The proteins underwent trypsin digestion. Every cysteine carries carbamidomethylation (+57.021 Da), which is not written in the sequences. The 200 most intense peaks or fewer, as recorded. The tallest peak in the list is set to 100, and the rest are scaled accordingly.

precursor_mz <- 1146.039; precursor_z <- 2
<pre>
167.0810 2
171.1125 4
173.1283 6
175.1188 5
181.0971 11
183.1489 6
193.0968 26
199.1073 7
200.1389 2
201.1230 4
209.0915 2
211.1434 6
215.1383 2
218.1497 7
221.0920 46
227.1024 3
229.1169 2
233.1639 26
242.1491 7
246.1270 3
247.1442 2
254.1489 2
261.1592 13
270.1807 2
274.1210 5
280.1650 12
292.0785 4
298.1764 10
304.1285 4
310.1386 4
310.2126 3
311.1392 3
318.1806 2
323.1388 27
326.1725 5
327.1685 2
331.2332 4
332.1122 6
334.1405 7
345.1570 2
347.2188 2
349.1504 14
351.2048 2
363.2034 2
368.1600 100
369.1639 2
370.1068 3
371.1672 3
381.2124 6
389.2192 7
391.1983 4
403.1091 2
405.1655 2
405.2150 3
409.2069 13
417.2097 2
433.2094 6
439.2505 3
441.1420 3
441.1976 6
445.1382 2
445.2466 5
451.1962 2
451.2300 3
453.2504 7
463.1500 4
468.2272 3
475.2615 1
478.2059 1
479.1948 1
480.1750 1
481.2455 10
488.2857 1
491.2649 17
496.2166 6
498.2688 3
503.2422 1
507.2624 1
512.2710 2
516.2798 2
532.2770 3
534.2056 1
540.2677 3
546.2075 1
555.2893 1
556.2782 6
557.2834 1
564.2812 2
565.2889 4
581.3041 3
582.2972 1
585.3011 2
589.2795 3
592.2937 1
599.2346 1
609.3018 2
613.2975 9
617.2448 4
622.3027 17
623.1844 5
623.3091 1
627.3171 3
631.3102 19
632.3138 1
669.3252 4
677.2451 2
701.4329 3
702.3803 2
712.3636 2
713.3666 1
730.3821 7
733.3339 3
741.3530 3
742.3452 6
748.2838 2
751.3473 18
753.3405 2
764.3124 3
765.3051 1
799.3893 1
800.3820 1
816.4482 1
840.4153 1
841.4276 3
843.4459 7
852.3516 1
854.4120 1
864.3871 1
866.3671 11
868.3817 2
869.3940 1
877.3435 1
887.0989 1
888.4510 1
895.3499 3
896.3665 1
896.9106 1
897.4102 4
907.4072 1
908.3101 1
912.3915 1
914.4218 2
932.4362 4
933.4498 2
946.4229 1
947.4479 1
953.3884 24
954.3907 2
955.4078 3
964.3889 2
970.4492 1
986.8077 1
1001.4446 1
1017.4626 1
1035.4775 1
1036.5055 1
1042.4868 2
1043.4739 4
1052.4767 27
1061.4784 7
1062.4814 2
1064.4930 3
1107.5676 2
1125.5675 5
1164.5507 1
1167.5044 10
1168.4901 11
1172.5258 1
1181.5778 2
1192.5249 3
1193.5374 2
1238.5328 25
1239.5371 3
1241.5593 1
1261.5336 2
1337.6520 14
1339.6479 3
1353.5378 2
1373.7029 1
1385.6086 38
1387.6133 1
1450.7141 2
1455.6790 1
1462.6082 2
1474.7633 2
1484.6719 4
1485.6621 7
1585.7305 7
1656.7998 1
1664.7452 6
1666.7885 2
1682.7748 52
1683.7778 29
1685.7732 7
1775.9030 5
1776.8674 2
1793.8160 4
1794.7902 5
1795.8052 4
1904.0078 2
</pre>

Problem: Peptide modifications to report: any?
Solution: No, none to report.

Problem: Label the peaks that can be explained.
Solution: y2 at 218.1497, y3 at 331.2332, y4 at 491.2649, y5 at 622.3027, y6 at 751.3473, y7 at 866.3671, y9 at 1052.4767, y10 at 1167.5044, y11 at 1238.5328, y12 at 1385.6086, y13 at 1484.6719, y14 at 1585.7305, y15 at 1682.7748, b2 at 221.0920, b3 at 368.1600, b4 at 481.2455, b5 at 609.3018, y2-H2O at 200.1389, y2-NH3 at 201.1230, y6-H2O at 733.3339, y15-H2O at 1664.7452, y16-NH3 at 1793.8160, y16-H2O^2 at 896.9106, y16-NH3^2 at 897.4102, b8-H2O at 888.4510, b9-NH3 at 1036.5055, a2 at 193.0968, a4 at 453.2504, a5 at 581.3041, internal PT-CO at 171.1125, internal PT-H2O at 181.0971, internal PT at 199.1073, internal FI-CO at 233.1639, internal IQ at 242.1491, internal CI-CO at 246.1270, internal VF at 247.1442, internal FI at 261.1592, internal CI at 274.1210, internal PTV-H2O at 280.1650, internal MC at 292.0785, internal PTV at 298.1764, internal YF at 311.1392, internal VFA at 318.1806, internal QPT at 327.1685, internal FAD at 334.1405, internal CIA at 345.1570, internal FIQ at 389.2192, internal MCI at 405.1655, internal VFAD at 433.2094, internal PTVF at 445.2466, internal SDEM at 463.1500, internal PTVFA at 516.2798, internal EMCI at 534.2056, internal PTVFAD at 631.3102, b3+i at 369.1639, y5+i at 623.3091, internal PTVFAD+i at 632.3138, y11+i at 1239.5371, y15+i at 1683.7778

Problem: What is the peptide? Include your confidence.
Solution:
- GYFIQPTVFADVSDEMCIAK (firm, 99%)